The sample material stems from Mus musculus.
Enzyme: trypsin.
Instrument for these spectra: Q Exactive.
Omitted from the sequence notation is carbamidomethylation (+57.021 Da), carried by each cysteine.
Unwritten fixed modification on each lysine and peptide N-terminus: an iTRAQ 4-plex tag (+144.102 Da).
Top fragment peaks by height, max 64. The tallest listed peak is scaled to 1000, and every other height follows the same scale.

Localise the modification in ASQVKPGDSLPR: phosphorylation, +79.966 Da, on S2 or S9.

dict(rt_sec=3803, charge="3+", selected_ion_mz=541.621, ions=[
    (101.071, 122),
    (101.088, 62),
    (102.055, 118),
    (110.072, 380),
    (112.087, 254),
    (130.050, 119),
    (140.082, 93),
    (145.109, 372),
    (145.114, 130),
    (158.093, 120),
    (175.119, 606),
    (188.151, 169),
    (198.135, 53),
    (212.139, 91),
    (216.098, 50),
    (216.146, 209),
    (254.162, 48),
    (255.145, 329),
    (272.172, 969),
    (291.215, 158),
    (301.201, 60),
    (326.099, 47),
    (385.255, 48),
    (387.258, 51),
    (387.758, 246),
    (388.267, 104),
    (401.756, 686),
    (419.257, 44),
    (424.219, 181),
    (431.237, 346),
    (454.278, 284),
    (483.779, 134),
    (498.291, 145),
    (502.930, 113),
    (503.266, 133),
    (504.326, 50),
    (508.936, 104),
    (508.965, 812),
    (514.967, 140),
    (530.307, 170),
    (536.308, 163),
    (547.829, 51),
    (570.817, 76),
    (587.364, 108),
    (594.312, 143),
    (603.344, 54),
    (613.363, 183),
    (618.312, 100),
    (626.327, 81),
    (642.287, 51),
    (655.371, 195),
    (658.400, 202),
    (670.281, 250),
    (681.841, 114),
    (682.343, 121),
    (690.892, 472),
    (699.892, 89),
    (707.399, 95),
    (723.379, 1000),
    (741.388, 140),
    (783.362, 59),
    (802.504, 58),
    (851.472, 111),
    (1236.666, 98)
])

What is seen for b5++ at 401.756, b3 at 431.237 and b4 at 530.307 fits S9 and does not fit S2. The modification is assigned to S9: ASQVKPGDS(ph)LPR.

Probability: 99%
Assignments: 101.071 -> imm. Q, 112.087 -> imm. R-NH3, 145.109 -> whole tag, 158.093 -> y1-NH3, 175.119 -> y1, 188.151 -> a1, 216.098 -> internal-SQ, 216.146 -> b1, 254.162 -> y2-H2O, 255.145 -> y2-NH3, 272.172 -> y2, 385.255 -> y3, 401.756 -> b5++, 431.237 -> b3, 454.278 -> y4-H3PO4, 498.291 -> y8-H3PO4++, 508.965 -> precursor-H3PO4+++, 530.307 -> b4, 536.308 -> b8++, 547.829 -> y9-H3PO4++, 570.817 -> b9-H3PO4++, 587.364 -> internal-SQVK, 626.327 -> y6-H3PO4, 655.371 -> y11-H3PO4++, 723.379 -> y7-H3PO4, 802.504 -> b5